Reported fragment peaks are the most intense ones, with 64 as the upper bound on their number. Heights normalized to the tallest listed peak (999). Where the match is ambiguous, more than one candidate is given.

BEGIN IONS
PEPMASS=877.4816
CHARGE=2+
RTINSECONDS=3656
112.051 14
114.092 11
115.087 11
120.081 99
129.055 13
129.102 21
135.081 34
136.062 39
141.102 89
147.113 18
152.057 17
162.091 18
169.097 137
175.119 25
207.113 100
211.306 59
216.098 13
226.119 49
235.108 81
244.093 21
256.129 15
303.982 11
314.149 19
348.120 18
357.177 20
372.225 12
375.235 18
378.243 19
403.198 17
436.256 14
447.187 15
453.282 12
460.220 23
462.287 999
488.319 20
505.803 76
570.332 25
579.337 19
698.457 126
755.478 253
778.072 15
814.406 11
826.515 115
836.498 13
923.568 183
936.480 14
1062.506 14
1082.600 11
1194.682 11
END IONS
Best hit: W[Dioxidation]EVLIGSTHILTPQK
Confidence: toss-up
Runners-up: -
Neutral mass: 1752.949 Da
Fragment matches:
y1-H2O	129.10
y1	147.11
b2	348.12
y3	372.23
b3	447.19
y7	836.50
y11	1194.68

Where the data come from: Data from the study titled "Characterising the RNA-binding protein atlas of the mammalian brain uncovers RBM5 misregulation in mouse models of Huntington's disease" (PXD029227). The origin of the sample is Mus musculus. Recorded for this sample: material: brain hemisphere dissociated cells; genotype: wild type (R6/2 littermate); treatment: UV cross-linked (254 nm); extract: oligo(dT) pull-down of RNA-bound peptides; method: Q Exactive HF, C18 nanoLC, DDA. Digested with trypsin. Fragmentation technique: HCD.